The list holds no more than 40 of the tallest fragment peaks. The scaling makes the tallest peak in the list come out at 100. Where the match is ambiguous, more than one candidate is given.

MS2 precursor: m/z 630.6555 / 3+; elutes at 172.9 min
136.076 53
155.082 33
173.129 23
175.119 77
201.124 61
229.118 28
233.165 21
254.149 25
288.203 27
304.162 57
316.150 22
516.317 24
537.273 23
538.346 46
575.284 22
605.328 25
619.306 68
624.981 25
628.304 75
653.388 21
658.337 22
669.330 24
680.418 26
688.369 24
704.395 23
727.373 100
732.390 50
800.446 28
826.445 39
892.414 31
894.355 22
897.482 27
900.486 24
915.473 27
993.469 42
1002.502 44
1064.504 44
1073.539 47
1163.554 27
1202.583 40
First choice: RDDLQVVATC[Carbamidomethyl]LSLDER
Match confidence: 0.50
Competing matches: RDDIQVVATC[Carbamidomethyl]LSLDER 0.50
Neutral mass: 1888.945 Da
Peak identities for the leading candidate:
y1+ 175.119
y2+ 304.162
y5+ 619.306
y6+ 732.390
y7+ 892.414
y8+ 993.469
y9+ 1064.504
b5+ 628.304
b6+ 727.373
b7+ 826.445
b8+ 897.482
prec-NH3+++ 624.981
int. LS-CO 173.129
int. LS 201.124
int. DL 229.118
int. SLD 316.150

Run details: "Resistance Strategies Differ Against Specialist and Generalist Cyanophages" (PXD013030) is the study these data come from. Sample conditions: organism: Synechococcus; treatment: cyanophage infection. The peptides result from digestion with trypsin. The measurements used Q Exactive as the mass spectrometer and HCD for fragmentation.